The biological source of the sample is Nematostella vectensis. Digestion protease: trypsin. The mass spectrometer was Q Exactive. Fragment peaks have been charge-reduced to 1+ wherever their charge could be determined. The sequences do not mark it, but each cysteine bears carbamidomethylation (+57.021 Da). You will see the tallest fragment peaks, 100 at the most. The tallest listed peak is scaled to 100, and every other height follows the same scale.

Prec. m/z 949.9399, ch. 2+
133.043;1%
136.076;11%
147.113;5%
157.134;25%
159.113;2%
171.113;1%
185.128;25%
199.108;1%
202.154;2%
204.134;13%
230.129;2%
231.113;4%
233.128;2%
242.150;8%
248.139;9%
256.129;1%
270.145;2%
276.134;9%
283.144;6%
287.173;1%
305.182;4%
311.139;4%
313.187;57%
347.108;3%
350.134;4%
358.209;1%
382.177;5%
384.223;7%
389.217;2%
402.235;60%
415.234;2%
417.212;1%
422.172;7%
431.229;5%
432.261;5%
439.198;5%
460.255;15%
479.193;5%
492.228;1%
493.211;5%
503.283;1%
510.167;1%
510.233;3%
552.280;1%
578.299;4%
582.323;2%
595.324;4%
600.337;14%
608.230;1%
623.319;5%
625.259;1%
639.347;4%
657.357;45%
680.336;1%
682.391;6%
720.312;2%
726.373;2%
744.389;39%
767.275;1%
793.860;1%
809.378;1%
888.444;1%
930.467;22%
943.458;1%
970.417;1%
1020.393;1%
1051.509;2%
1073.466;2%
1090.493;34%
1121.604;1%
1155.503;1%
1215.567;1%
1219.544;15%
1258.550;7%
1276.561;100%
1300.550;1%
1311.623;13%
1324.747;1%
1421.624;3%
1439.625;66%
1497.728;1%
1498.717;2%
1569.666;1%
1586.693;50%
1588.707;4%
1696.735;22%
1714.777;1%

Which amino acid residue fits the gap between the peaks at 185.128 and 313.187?
For a gap of 128.059, the match is glutamine (Q), with residue mass 128.059.

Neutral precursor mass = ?
Mass (neutral) 1897.865 Da, computed as (m/z − 1.00728) × 2.

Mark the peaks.
1276.561: y12; 1439.625: y13; 402.235: y4; 313.187: b3; 1586.693: y14; 657.357: y7; 744.389: y8; 1090.493: y10; 185.128: b2; 157.134: a2; 1696.735: y15-H2O; 930.467: y9; 460.255: b4; 1219.544: y11; 600.337: y6; 204.134: y2; 136.076: immonium Y; 276.134: int QF; 248.139: int QF-CO; 242.150: int LQ; 384.223: y4-H2O; 1258.550: y12-H2O; 283.144: int FY-CO; 432.261: a4; 147.113: y1; 623.319: b5; 439.198: int QFY; 311.139: int FY; 639.347: y7-H2O; 595.324: a5; 350.134: int YGE; 305.182: y3; 1421.624: y13-H2O; 720.312: y13(2+); 726.373: y8-H2O; 582.323: y6-H2O; 1073.466: y10-NH3; 389.217: int LQF; 552.280: int LQFY; 1569.666: y14-NH3; 287.173: y3-H2O; 510.167: int YGEC; 256.129: int GPT; 133.043: immonium C(cam); 680.336: b6; 503.283: y5; 199.108: int PT; 171.113: int PT-CO; 1155.503: b9; 809.378: b7

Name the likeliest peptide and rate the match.
  ALQFYGECWSGPTPTGK | 99%

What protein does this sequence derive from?
Uncharacterized protein (NEMVEDRAFT_v1g243529, A7S8B2), residues 135 to 151.